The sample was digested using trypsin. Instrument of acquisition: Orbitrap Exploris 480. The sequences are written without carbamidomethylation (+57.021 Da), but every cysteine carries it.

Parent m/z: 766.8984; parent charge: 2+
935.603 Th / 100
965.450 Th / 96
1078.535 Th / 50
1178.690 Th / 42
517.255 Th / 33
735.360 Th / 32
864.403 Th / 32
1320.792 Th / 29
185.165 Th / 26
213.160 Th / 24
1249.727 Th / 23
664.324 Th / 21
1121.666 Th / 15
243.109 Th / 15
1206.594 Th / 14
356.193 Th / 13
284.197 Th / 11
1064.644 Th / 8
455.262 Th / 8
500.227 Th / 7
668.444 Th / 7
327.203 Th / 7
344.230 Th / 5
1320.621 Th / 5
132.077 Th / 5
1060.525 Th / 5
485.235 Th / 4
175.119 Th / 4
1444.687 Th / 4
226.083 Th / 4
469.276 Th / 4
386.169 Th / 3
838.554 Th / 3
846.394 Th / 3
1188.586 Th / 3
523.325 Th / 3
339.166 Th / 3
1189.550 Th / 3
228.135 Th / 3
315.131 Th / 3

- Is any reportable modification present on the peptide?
  Modifications to report: none.

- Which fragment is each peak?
  y1	175.12
a2	185.17
b2	213.16
int LN	228.14
int NQ	243.11
b3	327.20
int LNQ	356.19
b4	455.26
int LNQL	469.28
y4-17	500.23
y4	517.26
y5	664.32
y6	735.36
y7-18	846.39
y7	864.40
y8	965.45
y9-18	1060.53
y9	1078.54
y10-18	1188.59
y10	1206.59

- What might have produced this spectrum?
  VLNQLTEAFPNMR
Confidence: confident
Other contenders: none